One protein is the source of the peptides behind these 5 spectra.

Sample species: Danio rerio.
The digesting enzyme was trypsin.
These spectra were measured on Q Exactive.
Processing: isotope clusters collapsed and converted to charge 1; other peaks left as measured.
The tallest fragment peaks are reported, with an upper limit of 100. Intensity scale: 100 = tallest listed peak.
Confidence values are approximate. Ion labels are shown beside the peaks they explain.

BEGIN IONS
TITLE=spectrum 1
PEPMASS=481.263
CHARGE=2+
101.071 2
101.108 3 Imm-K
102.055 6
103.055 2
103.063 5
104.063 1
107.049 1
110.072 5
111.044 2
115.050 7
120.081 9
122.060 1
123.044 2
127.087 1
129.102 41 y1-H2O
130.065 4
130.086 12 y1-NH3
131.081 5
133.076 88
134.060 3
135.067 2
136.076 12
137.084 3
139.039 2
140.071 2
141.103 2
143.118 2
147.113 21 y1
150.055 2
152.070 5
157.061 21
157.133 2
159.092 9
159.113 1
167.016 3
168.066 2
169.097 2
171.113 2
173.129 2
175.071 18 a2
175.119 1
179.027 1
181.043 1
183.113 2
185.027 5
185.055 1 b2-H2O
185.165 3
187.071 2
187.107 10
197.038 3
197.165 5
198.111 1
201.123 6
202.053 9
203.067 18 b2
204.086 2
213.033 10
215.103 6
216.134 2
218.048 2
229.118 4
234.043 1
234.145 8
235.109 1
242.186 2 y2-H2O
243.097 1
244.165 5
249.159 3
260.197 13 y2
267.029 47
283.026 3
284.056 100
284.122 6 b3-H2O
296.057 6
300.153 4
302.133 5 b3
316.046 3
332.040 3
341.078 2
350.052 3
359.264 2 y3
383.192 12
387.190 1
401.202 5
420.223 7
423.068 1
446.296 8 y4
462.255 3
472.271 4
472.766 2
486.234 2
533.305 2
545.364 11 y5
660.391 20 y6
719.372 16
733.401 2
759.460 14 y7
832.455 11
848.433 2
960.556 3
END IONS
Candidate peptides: {"SDVDVSVLK": 0.99}

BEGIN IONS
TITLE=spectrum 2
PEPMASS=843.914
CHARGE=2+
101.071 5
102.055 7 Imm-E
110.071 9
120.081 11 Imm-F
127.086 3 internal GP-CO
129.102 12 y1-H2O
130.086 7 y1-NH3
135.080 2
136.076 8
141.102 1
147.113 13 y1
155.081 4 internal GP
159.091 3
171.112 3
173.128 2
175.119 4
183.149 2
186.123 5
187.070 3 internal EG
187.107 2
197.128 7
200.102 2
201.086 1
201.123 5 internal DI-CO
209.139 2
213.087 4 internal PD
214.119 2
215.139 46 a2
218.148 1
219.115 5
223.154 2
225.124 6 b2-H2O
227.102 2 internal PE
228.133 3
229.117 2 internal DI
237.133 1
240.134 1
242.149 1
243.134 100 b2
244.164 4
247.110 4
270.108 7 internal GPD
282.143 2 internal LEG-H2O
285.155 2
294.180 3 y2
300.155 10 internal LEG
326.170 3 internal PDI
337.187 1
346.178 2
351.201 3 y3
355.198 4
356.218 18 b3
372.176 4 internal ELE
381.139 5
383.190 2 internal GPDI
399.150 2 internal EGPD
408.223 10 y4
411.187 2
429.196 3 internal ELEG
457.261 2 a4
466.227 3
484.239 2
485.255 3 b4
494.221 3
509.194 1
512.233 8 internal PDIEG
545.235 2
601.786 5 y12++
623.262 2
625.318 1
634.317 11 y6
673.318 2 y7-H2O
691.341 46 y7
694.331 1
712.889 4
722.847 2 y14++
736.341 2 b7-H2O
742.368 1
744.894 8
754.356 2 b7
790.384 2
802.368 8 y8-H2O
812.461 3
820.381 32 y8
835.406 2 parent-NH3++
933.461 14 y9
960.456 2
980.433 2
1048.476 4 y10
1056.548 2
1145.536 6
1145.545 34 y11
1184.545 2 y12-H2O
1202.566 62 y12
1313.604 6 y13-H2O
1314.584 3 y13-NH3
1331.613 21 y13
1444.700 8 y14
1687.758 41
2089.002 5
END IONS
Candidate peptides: {"IELEGPDIEGPEGGFK": 0.99}

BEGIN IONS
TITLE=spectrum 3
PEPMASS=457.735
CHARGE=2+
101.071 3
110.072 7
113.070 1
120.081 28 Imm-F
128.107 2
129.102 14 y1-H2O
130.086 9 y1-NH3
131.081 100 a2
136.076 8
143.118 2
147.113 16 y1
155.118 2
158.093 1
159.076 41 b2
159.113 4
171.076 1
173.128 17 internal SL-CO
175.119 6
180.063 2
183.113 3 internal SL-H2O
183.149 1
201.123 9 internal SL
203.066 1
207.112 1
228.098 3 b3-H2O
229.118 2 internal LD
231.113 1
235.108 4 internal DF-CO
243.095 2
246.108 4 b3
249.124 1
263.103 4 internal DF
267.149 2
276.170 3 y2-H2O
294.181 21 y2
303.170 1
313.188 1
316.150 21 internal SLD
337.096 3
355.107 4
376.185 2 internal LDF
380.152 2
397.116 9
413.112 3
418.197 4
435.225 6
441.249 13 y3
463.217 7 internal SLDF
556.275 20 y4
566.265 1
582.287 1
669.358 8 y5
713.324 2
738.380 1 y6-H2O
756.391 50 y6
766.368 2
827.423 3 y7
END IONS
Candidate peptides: {"SASLDFFK": 0.99}

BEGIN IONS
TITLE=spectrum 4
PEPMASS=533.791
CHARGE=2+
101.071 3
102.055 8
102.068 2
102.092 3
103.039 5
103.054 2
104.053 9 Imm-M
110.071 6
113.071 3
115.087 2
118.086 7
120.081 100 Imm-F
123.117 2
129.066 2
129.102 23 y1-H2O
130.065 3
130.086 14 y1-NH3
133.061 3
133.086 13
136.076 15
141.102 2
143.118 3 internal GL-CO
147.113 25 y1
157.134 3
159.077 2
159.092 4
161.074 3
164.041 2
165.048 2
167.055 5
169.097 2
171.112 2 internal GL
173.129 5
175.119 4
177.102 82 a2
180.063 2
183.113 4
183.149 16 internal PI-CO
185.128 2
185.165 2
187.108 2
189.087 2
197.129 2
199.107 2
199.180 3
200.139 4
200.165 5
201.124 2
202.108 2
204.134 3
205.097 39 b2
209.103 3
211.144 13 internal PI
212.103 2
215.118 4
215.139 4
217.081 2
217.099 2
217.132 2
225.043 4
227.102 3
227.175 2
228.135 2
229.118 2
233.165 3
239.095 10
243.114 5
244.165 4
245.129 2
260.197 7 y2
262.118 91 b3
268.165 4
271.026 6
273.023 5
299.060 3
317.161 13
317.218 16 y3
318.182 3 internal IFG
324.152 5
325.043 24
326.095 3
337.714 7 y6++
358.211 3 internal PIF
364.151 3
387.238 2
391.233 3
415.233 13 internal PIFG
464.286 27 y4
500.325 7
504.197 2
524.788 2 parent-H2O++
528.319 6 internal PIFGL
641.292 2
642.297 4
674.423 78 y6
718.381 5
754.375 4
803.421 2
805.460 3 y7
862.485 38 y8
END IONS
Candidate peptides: {"GFGMPIFGLK": 0.99}

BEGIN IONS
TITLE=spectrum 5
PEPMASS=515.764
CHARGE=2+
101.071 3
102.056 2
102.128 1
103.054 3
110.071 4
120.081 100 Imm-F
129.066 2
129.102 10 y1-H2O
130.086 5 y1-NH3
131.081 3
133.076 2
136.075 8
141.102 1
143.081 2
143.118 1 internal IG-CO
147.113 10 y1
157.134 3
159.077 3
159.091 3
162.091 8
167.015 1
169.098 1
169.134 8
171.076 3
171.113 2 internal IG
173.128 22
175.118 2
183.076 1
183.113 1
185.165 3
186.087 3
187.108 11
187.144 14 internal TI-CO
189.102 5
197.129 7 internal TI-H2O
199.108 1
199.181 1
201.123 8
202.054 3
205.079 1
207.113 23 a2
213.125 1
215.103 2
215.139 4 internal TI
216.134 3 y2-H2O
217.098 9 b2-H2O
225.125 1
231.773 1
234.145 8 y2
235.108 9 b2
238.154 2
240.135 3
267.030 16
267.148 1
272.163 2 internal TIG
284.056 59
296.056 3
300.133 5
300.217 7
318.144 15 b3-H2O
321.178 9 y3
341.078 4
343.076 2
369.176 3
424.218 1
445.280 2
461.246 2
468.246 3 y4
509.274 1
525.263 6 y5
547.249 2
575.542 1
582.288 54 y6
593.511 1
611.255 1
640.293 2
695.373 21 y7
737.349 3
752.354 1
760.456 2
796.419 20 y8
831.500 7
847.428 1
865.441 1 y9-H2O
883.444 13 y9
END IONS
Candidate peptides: {"FSTIGGFSSK": 0.99}

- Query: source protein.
  AHNAK nucleoprotein (ahnak, F1QZ50).